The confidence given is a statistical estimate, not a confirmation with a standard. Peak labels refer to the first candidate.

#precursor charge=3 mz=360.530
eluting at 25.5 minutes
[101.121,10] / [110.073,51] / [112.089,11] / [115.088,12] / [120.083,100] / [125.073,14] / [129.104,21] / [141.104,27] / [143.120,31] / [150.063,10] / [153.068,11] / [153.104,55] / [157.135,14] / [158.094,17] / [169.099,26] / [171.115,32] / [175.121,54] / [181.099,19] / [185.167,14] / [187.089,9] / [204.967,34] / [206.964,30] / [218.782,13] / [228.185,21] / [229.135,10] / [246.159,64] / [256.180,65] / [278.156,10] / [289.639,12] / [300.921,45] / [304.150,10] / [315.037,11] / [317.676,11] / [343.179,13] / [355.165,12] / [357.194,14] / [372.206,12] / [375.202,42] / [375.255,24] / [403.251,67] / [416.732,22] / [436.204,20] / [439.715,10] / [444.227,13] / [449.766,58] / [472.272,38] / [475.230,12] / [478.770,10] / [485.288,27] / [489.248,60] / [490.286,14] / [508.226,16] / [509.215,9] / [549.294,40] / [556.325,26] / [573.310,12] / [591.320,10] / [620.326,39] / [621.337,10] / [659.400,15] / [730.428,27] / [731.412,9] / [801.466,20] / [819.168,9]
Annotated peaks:
y_1 +R: 175.121
y_2 +A: 246.159
y_3 +E: 375.202
y_4 +N: 489.248
b_2 +RV: 256.180
b_3 +F: 403.251
b_4 +S: 490.286
y_1-NH3: 158.094
y_2-NH3: 229.135
y_3-H2O: 357.194
b_4-H2O: 472.272
b_8-H2O 2+: 444.227
a_2: 228.185
a_3: 375.255
immonium R-NH3: 112.089
immonium F: 120.083
Proposed peptide: RVFSTNEAR
Estimated probability: 99%
Could also be: none
Mods: none
Molecular formula: C45H74N16O15
Share of listed intensity explained: 39%
Cleavages seen: 7 of 8
Observed mass: 1078.568 Da

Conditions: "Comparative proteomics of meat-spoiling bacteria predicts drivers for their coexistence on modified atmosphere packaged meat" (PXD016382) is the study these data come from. Sample conditions: material: bacterial cells; medium: meat simulation medium; time: exponential growth phase. Protease used: trypsin. Run on Q Exactive HF-X, fragmented with HCD.